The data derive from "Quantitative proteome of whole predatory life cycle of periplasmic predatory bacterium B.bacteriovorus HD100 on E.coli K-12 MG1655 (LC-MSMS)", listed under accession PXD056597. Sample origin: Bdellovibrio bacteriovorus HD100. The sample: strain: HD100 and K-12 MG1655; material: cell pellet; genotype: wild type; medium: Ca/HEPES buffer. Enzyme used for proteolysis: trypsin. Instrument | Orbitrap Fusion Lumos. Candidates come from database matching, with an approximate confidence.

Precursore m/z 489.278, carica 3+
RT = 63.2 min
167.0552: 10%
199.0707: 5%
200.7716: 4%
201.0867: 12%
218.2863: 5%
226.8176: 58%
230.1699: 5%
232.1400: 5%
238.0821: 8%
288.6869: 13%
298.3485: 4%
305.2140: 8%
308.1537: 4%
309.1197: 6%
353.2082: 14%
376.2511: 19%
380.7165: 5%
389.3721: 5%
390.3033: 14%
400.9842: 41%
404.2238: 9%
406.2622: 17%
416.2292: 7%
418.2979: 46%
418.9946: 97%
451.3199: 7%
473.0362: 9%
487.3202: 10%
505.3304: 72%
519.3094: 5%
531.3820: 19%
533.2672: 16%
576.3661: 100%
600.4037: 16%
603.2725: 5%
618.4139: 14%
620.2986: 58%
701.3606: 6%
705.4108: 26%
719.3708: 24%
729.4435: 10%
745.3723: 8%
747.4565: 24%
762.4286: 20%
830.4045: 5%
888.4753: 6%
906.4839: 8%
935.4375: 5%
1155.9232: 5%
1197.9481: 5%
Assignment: [+304.2071]-ILSEVSEQTR
Chance of being right: 0.99
Modified residues: a TMTpro tag on the N-terminus
Formula: C56[13C]7H109N15[15N]2O22
Share of listed intensity explained: 31%
From protein: Chemotaxis protein (cheW, Q6MQA0)
Position in protein: 40-49
Species: Bdellovibrio bacteriovorus
Neutral mass: 1464.812 Da
Order taken from the database: Q8-R10
Fragment matches: cleaved tag 305.2140 | a1 390.3033 | y3 404.2238 | b1 418.2979 | b2 531.3820 | y4 533.2672 | b3-H2O 600.4037 | y5-NH3 603.2725 | b3 618.4139 | y5 620.2986 | y6-H2O 701.3606 | y6 719.3708 | b4-H2O 729.4435 | b4 747.4565 | y7-H2O 830.4045 | y8 935.4375